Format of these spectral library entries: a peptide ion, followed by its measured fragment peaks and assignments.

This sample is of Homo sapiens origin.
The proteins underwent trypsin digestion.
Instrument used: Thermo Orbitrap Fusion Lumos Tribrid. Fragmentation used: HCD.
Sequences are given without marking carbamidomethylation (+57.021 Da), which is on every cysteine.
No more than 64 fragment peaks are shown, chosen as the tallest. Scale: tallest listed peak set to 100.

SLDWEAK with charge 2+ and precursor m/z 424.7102
74.060 4
84.044 11 Imm-E-18
84.081 18 Imm-K-17
86.096 96 Imm-L/I
87.055 10
88.039 3 Imm-D
101.071 3
102.055 7 Imm-E
110.071 16
115.020 2
118.123 2
119.081 3
120.080 15
128.107 4
129.066 3
129.102 21 y1-18
130.050 2
130.066 3
130.086 13 y1-17
132.080 2
133.043 3
136.075 8
143.045 2
147.113 20 y1
148.060 4
159.091 8 Imm-W
165.103 3
173.128 100 a2
178.285 8
187.108 13
195.076 2
199.180 11
200.139 3 y2-18
201.123 11 b2
203.102 4
204.134 4
215.102 3
218.150 19 y2
229.117 2 internal LD
235.924 2
236.932 2
239.113 2
252.951 3
258.109 3
262.085 3
274.119 16 internal DW-28
284.102 3
296.133 2
298.140 3 b3-18
302.114 17 internal DW
307.143 12
311.885 2
314.100 2
319.160 2
329.182 10 y3-18
347.194 4 y3
387.165 2 internal WEA
408.192 9
431.157 8 internal DWE
533.274 5 y4
622.294 4
644.143 2
648.306 6 y5
706.673 2
Match confidence: confident

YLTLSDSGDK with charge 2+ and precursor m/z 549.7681
82.749 4
84.044 14
84.080 17 Imm-K-17
86.096 69 Imm-L/I
101.071 6
102.055 5
103.459 5
103.624 5
110.071 23
115.261 5
120.080 19
120.765 4
121.967 4
129.102 14 y1-18
130.087 6 y1-17
136.064 6
136.075 100 Imm-Y
141.102 9
143.118 7
147.112 14 y1
152.056 5
159.784 5
167.117 4
169.098 9
169.133 24
171.148 7
173.131 5
175.118 6
178.052 12
178.277 26
183.148 9
187.144 17 internal LT-28
197.128 13 internal LT-18
210.025 15
215.138 6 internal LT
245.098 5
249.160 41 a2
271.143 6
273.158 5
277.155 14 b2
306.198 6
307.256 5
319.161 7 y3
325.879 5
402.245 22
406.194 24 y4
472.252 10
588.696 5
608.253 20 y6
721.335 8 y7
790.420 6
822.385 27 y8
Match confidence: confident

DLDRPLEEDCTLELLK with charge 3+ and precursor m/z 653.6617
120.080 11
129.102 9 y1-18
130.086 14 y1-17
133.042 11 Imm-C(cam)
136.075 10
141.102 6
147.112 24 y1
158.091 6
175.118 12
178.270 18
178.290 13
183.112 5
183.149 12 internal PL-28
187.143 7 y3^2
199.180 5
201.123 100 a2
211.142 8 internal PL
215.138 6 internal TL
229.118 11 b2
234.122 6
242.113 6 b4-17^2
243.133 14 internal LE
255.108 5
260.196 21 y2
262.118 6
272.132 5 internal DR
305.160 8
309.155 7
344.183 5 internal TLE
356.219 7 internal LEL
373.280 14 y3
391.160 8
406.209 8
457.268 5
472.250 5 a4
500.244 19 b4
501.306 6
502.318 17 y4
563.292 11
583.316 8
584.246 5
610.269 6
611.311 14
615.404 18 y5
637.275 9
682.387 10 a6
710.380 15 b6
716.455 23 y6
740.358 13
756.386 5
808.918 5
811.426 14 a7
816.458 17
839.425 33 b7
855.381 15
857.429 5
865.933 9 y14^2
876.472 11
940.473 8 a8
968.468 11 b8
991.506 8 y8
1024.563 6
1083.492 14 b9
1095.599 6
Match confidence: confident

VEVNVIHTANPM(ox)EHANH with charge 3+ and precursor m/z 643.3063
110.071 48 Imm-H
120.081 8
129.102 7
133.043 6
136.075 15
156.076 33 y1
166.061 7
178.054 6
178.268 9
178.287 22
183.111 9
186.123 16 internal VN-28
201.123 100 a2
214.118 40 internal VN
218.059 7
219.148 6
223.156 6 internal IH-28
229.118 78 b2
239.113 16 internal HT
251.150 12 internal IH
252.109 7 y2-18
253.092 10 y2-17
270.120 16 y2
275.079 6
283.144 9
292.132 6
313.187 27 internal VNV
324.132 7 y3-17
325.151 11 internal EVN-18
341.157 13 y3
343.162 13 internal EVN
368.161 6
385.183 7
424.197 10 internal HTAN
426.178 14 y7^2
442.230 18 b4
478.218 20 y4
597.269 6
605.770 7 y11-64^2
607.259 15 y5
628.769 8 y11-18^2
629.263 7 y11-17^2
637.773 15 y11^2
662.316 6
664.380 10
696.278 6 internal PM(ox)EHAN
754.296 7 y6
787.351 17 y7-64
849.456 9
851.350 23 y7
881.424 11
901.398 9 y8-64
918.409 7
965.386 9 y8
972.428 11 y9-64
1036.426 8 y9
1073.482 21 y10-64
1119.443 7
1120.443 9 y10-17
1137.480 11 y10
1193.511 8
1210.533 12 y11-64
1274.533 10 y11
1323.616 7 y12-64
Match confidence: fairly confident

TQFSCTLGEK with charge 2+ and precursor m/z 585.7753
84.044 38 Imm-E-18
84.081 16 Imm-K-17
86.096 30 Imm-L/I
101.071 42 Imm-Q
102.055 17 Imm-E
103.350 11
110.071 100
110.078 14
112.360 14
112.394 11
116.240 12
119.081 82
120.081 24 Imm-F
121.189 12
121.240 11
122.194 14
129.102 42 y1-18
130.086 26 y1-17
144.286 14
147.113 49 y1
150.038 13
169.063 17
175.119 19
178.268 30
178.287 52
195.076 52
200.102 24
210.485 16
212.103 37 b2-18
213.087 18 b2-17
223.154 27
229.123 14
230.113 81 b2
260.197 43
267.358 16
322.115 24
327.130 19
333.176 39 y3
355.124 27
438.161 71
439.159 21
444.296 29
446.257 21 y4
456.167 21
457.831 20
545.338 50
547.315 25 y5
683.349 87
794.370 41 y7
866.478 48
911.452 48
941.441 47 y8
Match confidence: confident